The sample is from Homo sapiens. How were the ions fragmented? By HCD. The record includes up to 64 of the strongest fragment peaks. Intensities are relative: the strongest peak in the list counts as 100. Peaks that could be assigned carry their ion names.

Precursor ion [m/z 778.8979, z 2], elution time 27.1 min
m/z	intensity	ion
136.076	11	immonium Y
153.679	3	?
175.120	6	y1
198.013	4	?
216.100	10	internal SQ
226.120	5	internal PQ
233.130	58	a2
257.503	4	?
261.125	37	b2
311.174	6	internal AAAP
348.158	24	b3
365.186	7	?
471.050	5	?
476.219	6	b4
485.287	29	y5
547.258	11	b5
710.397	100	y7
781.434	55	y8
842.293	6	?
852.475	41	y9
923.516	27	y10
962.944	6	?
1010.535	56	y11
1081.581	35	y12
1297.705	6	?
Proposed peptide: PYSQASAAAPQPAAAR
Confidence in the match: 99%
PTMs: none; Molecular formula: C67H105N21O22; Calculated mass: 1555.7743 Da; Bond coverage: 10 of 15; Protein: Rabphilin-3A (RPH3A, Q9Y2J0); Location: 355-370; Precursor neutral mass: 1555.781 Da; Order taken from the database: P1-Y2, P10-Q11, P12-A15